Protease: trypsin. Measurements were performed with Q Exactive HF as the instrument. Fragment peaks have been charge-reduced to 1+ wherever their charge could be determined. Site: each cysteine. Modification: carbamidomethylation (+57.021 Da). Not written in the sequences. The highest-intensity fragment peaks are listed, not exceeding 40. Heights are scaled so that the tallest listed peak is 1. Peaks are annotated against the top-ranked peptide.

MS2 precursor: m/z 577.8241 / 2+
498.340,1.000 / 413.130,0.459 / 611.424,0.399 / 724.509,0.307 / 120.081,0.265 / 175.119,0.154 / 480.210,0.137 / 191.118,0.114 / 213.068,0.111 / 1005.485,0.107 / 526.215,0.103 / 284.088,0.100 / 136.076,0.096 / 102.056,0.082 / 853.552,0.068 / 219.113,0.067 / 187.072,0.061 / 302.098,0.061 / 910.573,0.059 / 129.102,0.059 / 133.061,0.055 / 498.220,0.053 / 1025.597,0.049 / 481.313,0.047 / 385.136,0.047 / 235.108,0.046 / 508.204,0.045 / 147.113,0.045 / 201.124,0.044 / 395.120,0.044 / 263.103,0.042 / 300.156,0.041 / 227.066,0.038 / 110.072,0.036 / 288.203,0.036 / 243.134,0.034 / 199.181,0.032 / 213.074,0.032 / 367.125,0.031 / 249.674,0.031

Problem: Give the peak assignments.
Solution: 498.34 = y4, 413.13 = b4-H2O, 611.42 = y5, 724.51 = y6, 175.12 = y1, 526.22 = b5-H2O, 284.09 = b3-H2O, 102.06 = a1, 853.55 = y7, 187.07 = int. GE, 302.10 = b3, 910.57 = y8, 1025.60 = y9, 481.31 = y4-NH3, 300.16 = int. GEL, 227.07 = b2-H2O, 288.20 = y2, 243.13 = int. EL

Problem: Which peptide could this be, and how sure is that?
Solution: EN[Deamidated]GELLPILR
Certainty: very strong, 99%
Close rivals: -

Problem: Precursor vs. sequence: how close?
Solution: A theoretical m/z of 577.8244 puts the error at -0.6 ppm.

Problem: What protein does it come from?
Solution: Glutaredoxin-3 (GLRX3, O76003), residues 323 to 332.

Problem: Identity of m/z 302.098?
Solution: m/z 302.098 = b3; the first 3 residues (ENG), charge 1+.

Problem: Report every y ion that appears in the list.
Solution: y1, y2, y4, y5, y6, y7, y8 and y9.